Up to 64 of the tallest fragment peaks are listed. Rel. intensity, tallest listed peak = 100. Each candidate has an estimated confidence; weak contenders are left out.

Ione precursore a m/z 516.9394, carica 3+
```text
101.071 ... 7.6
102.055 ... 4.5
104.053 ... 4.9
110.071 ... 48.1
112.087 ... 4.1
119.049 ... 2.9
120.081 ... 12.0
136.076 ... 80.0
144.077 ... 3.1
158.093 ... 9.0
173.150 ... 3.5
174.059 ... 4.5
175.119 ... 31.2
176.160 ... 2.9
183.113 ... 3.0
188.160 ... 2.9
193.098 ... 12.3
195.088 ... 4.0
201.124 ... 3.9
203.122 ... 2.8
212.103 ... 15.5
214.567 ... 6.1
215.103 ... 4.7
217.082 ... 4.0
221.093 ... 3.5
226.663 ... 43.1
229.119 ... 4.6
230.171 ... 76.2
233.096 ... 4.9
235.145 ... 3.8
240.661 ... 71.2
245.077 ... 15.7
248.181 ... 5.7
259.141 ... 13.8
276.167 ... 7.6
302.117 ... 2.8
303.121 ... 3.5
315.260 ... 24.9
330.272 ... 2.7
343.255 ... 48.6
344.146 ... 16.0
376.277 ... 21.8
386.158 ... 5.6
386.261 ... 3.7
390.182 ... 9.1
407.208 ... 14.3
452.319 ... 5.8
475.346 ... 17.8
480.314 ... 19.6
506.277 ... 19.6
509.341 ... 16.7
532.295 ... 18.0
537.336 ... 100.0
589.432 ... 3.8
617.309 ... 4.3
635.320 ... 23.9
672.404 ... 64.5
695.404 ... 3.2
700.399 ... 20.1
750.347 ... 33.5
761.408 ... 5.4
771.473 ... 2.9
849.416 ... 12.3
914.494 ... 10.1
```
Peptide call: [TMT6plex]-IHGYVDEVMTR
Match confidence: secure
Modifications: a TMT 6/10/11-plex tag on the N-terminus
Molecular formula: C65[13C]4H110N17[15N]O20S
Theoretical neutral mass: 1547.7969 Da
Precursor error: -0.3 ppm
Bond coverage: 10 of 10
Protein match: NAD-dependent protein deacylase sirtuin-6 (SIRT6, Q8N6T7)
Species: Homo sapiens
Residues whose order the peaks leave open: none
Annotation: Imm-E (102.055), Imm-M (104.053), Imm-H (110.071), Imm-R-NH3 (112.087), Imm-Y (136.076), y1-NH3 (158.093), y1 (175.119), int GY-CO (193.098), int HG (195.088), int EV-CO (201.124), int VD (215.103), int DE-CO (217.082), int GY (221.093), int EV (229.119), whole tag (230.171), int MT (233.096), b2++ (240.661), int DE (245.077), y2-NH3 (259.141), y2 (276.167), a1 (315.260), b1 (343.255), int VDE (344.146), y3-NH3 (390.182), y3 (407.208), a2 (452.319), b2 (480.314), y4 (506.277), a3 (509.341), b3 (537.336), y5-H2O (617.309), y5 (635.320), a4 (672.404), b4 (700.399), y6 (750.347), y7 (849.416), b6 (914.494)

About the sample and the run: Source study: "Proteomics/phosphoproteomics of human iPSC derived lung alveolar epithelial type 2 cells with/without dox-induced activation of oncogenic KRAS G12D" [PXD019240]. The sample comes from Homo sapiens. For digestion, trypsin was used. The instrument used was Q Exactive HF-X. Multiply charged fragments may be listed at their singly charged m/z, since the data were charge-deconvoluted.